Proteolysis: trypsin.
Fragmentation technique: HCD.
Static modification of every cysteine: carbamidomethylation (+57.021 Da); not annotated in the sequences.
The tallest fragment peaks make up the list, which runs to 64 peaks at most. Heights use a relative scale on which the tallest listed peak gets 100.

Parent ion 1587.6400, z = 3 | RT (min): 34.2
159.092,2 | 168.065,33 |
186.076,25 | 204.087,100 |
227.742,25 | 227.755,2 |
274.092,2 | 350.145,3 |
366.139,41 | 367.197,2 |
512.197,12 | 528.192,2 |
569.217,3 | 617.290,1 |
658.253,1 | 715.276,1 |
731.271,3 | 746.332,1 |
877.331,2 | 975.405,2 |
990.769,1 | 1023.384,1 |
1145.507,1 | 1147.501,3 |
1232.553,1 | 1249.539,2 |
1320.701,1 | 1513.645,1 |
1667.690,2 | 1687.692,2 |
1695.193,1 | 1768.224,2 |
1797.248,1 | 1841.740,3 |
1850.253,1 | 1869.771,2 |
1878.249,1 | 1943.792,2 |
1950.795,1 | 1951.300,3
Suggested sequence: unknown
Neutral mass: 4759.898 Da